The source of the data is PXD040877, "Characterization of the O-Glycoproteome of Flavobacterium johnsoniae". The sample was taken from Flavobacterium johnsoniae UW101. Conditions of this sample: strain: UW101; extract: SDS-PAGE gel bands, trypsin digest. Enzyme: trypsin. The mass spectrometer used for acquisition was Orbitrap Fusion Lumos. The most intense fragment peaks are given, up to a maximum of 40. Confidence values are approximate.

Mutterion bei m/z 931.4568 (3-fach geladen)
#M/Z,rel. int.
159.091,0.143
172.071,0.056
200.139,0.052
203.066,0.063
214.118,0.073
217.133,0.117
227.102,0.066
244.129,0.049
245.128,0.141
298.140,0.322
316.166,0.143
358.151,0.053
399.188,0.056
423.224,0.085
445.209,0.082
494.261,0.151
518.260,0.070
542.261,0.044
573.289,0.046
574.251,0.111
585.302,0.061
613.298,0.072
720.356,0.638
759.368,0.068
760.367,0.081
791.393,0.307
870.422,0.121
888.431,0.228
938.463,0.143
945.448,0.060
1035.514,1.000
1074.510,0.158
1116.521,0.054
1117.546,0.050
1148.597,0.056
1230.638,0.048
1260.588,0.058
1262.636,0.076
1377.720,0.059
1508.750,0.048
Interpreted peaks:
y3 +FEK: 423.224
y4 +A: 494.261
y6 +PE: 720.356
y7 +A: 791.393
y8 +F: 938.463
y9 +P: 1035.514
y9²⁺: 518.260
y10 +I: 1148.597
y11 +N: 1262.636
b2 +DS: 203.066
b8: 888.431
b9 +W: 1074.510
b10 +W: 1260.588
b3-H2O: 298.140
b4-H2O: 399.188
b8-H2O: 870.422
int. GN: 172.071
int. NV: 214.118
int. PF-CO: 217.133
int. PE: 227.102
int. DK: 244.129
int. PF: 245.128
int. PFA: 316.166
int. WGN: 358.151
int. FAPE: 445.209
int. PFAPE: 542.261
int. PEAFE: 574.251
int. PFAPEA: 613.298
W immonium: 159.091
First choice: DSITEDKVWWGNVNIPFAPEAFEK
Reliability: 99%
Modified residues: none
Formula: C130H186N30O39
Precursor mass error: -0.3 ppm
Share of listed intensity explained: 88%
Cleavages seen: 12 of 23
Source protein: Phosphoenolpyruvate carboxykinase (ATP) (pckA, A5FK68)
Protein positions: 70-93
Precursor neutral mass: 2791.349 Da